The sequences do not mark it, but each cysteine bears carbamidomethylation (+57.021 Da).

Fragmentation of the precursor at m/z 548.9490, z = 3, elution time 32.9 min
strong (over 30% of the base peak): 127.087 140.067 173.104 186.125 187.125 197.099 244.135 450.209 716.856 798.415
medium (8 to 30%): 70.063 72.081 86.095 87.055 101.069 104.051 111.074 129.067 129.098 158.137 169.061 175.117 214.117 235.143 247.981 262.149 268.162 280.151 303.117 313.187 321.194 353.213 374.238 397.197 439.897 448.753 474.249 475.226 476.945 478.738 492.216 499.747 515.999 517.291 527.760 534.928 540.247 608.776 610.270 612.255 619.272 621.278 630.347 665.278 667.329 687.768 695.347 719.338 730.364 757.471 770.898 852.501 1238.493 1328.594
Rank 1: no reliable match

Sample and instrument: The sample under study is from Haloferax mediterranei ATCC 33500. Experimental condition: strain: R-4 (ATCC 33500); material: membrane fraction (detergent micelles); genotype: wild type; treatment: anaerobic with 50 mM nitrate (denitrifying); time: 6 days anaerobic incubation; medium: 20% salt water with 0.5% yeast extract; extract: Triton X-100 solubilised membrane proteins; method: reversed-phase peptide LC, positive ESI QTOF, Auto MS/MS. Peptides were generated by digestion with trypsin. Peptide fragmentation: CID.